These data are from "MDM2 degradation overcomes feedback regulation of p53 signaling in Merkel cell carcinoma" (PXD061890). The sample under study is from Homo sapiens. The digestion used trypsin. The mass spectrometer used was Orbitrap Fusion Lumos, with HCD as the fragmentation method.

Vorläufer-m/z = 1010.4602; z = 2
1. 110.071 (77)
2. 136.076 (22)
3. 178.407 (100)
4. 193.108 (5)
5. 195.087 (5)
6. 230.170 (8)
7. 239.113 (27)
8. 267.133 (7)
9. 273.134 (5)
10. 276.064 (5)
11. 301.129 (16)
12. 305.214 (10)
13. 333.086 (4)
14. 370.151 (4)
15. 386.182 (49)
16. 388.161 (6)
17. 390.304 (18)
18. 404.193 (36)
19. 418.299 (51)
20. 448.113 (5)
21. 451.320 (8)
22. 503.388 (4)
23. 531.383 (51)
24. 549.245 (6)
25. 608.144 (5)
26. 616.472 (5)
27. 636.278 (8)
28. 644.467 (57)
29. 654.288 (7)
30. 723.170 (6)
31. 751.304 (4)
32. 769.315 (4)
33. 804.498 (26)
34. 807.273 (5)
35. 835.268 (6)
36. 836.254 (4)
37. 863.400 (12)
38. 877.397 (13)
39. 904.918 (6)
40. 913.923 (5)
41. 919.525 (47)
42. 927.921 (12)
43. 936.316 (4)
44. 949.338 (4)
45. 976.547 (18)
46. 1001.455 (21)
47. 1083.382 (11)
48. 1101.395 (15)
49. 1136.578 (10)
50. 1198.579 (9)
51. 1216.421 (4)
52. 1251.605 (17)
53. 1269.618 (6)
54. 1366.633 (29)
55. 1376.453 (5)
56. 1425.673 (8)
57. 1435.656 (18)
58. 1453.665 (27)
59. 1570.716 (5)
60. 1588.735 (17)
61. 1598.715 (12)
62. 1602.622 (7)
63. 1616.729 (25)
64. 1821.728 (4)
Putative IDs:
  [+304.2071]-LLLC[+57.0215]DGC[+57.0215]DDSYHTF - 0.99
Elemental formula: C81[13C]7H131N19[15N]2O29S2
Monoisotopic mass: 2018.9039 Da
Intensity explained: 80%
Backbone bonds with an ion: 13 of 13
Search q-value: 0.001
Observed mass: 2018.906 Da
Peptide ends: one end was not made by the enzyme
Fragment matches:
ion	m/z
Imm-H	110.071
Imm-Y	136.076
int HT	239.113
y(2)	267.133
int YH-CO	273.134
int C[+57.0215]D	276.064
int YH	301.129
whole tag	305.214
int C[+57.0215]DG	333.086
int SYH-H2O	370.151
y(3)-H2O	386.182
int SYH	388.161
a(1)	390.304
y(3)	404.193
b(1)	418.299
int DGC[+57.0215]D	448.113
a(2)	503.388
b(2)	531.383
y(4)-H2O	549.245
a(3)	616.472
y(5)-H2O	636.278
b(3)	644.467
y(5)	654.288
y(6)-H2O	751.304
y(6)	769.315
b(4)	804.498
b(12)²⁺	877.397
b(5)	919.525
b(13)²⁺	927.921
b(6)	976.547
p-H2O²⁺	1001.455
y(9)-H2O	1083.382
y(9)	1101.395
b(7)	1136.578
y(10)	1216.421
b(8)	1251.605
b(9)	1366.633
y(11)	1376.453
a(10)	1425.673
b(10)-H2O	1435.656
b(10)	1453.665
a(11)	1588.735
b(11)-H2O	1598.715
y(13)	1602.622
b(11)	1616.729